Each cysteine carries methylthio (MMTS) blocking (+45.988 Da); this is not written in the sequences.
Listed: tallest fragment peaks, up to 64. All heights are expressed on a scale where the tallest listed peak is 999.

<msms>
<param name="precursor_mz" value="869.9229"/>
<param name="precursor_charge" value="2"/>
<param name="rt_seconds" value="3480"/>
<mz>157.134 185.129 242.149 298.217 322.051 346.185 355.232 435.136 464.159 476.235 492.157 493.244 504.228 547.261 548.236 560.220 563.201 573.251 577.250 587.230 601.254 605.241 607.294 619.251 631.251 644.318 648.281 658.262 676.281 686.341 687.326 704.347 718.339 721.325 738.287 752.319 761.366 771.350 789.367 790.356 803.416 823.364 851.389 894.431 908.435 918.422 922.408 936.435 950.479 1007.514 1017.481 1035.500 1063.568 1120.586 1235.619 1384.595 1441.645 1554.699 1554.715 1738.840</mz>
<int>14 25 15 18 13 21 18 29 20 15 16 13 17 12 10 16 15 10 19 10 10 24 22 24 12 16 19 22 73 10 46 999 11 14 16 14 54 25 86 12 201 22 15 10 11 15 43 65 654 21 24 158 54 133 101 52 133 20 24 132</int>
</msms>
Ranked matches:
- ALLGCDGIFVPGGFGNR | high
Modified residues: only the fixed ones; Formula: C77H119N21O21S2; Intensity explained: 90%; Source protein: CTP synthase (TB927.1.1240, Q4GZ95); Protein positions: 380-396; Protein's organism: Trypanosoma brucei; Neutral mass: 1737.831 Da
Peak identities: 157.13 = a2 | 185.13 = b2 | 298.22 = b3 | 322.05 = int(GCD) | 346.19 = y3 | 355.23 = b4 | 435.14 = int(LGCD) | 476.24 = y4-NH3 | 493.24 = y4 | 504.23 = b5 | 601.25 = b6-H2O | 607.29 = y6 | 619.25 = b6 | 648.28 = a7 | 658.26 = b7-H2O | 676.28 = b7 | 687.33 = y7-NH3 | 704.35 = y7 | 721.33 = y14++ | 761.37 = a8 | 771.35 = b8-H2O | 789.37 = b8 | 803.42 = y8 | 908.44 = a9 | 918.42 = b9-H2O | 936.44 = b9 | 950.48 = y9 | 1007.51 = a10 | 1017.48 = b10-H2O | 1035.50 = b10 | 1063.57 = y10 | 1120.59 = y11 | 1235.62 = y12 | 1384.60 = y13 | 1441.65 = y14 | 1554.72 = y15 | 1738.84 = precursor

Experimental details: Biological source: Trypanosoma brucei. Experimental condition: genotype: PIH1D1 RNAi knockdown. Protease: trypsin. Spectra were acquired on TripleTOF 5600.